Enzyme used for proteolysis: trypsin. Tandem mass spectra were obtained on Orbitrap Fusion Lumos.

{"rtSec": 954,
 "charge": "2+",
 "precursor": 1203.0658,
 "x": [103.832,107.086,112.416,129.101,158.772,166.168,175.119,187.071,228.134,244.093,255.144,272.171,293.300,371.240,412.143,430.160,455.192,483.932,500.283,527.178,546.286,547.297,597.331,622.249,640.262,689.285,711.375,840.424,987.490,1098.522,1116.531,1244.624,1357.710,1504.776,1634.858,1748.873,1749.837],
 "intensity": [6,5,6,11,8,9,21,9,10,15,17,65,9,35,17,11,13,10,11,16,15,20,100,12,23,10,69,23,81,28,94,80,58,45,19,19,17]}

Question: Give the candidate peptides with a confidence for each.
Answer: GGEADNLDEFLKEFENPEVPR
Reliability: 99%

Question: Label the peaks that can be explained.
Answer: [(175.119, "y1"), (272.171, "y2"), (371.240, "y3"), (500.283, "y4"), (597.331, "y5"), (711.375, "y6"), (840.424, "y7"), (987.490, "y8"), (1116.531, "y9"), (1244.624, "y10"), (1357.710, "y11"), (1504.776, "y12"), (244.093, "b3"), (430.160, "b5"), (255.144, "y2-NH3"), (1098.522, "y9-H2O"), (412.143, "b5-H2O"), (527.178, "b6-NH3"), (640.262, "b7-NH3"), (187.071, "internal GE"), (228.134, "internal NL")]

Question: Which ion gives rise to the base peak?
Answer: m/z 597.331 is assigned as y5, that is, the last 5 residues (PEVPR), charge 1+.

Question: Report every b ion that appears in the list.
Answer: b3 and b5.